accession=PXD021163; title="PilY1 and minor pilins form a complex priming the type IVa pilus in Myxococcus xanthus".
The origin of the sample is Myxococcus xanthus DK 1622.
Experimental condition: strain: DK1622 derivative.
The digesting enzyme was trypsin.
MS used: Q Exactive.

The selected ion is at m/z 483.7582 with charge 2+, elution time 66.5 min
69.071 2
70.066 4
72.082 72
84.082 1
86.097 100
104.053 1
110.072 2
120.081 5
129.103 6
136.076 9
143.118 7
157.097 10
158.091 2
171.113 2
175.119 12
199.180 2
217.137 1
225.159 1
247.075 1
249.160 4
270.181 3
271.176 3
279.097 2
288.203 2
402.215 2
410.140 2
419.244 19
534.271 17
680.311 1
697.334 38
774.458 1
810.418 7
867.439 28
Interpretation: VGIYDMLR
ID confidence: 0.99
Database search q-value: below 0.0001
Protein match: prolyl oligopeptidase (MXAN_3129, Q1D7P1)
Position in protein: 600-607
Observed mass: 965.502 Da
Peak labels: imm V (72.082); imm L/I (86.097); imm M (104.053); a2 (129.103); imm Y (136.076); int. GI-CO (143.118); b2 (157.097); y1-NH3 (158.091); int. GI (171.113); y1 (175.119); int. DM (247.075); b3 (270.181); y2-NH3 (271.176); int. YD (279.097); y2 (288.203); y3-NH3 (402.215); int. YDM (410.140); y3 (419.244); y4 (534.271); y5-NH3 (680.311); y5 (697.334); y6 (810.418); y7 (867.439)